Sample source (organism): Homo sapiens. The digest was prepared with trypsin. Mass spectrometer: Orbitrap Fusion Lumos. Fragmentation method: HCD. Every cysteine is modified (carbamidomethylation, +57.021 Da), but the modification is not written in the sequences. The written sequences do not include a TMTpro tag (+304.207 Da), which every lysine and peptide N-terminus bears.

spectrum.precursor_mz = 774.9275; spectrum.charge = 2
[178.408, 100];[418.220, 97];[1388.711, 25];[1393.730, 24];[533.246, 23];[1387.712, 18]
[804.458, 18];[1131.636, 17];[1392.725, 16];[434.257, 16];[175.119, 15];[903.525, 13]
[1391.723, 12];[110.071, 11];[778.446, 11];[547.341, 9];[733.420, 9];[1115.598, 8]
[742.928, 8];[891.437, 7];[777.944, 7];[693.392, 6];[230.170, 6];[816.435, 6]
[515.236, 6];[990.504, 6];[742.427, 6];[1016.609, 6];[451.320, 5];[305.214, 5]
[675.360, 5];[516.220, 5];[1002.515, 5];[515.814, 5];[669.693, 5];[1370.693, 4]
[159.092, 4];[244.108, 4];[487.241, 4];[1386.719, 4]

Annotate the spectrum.
- imm. W, 159.092
- y1, 175.119
- internal GW, 244.108
- tag ion, 305.214
- y3, 418.220
- b1, 434.257
- y4-18, 515.236
- y4-17, 516.220
- y4, 533.246
- b2, 547.341
- b3, 733.420
- b4, 804.458
- y7, 816.435
- b5, 903.525
- y8, 1002.515
- b6, 1016.609
- y9, 1115.598
- b7, 1131.636

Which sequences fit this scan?
ELWAVLN[Deamidated]GWR (0.99)

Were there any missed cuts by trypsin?
None present.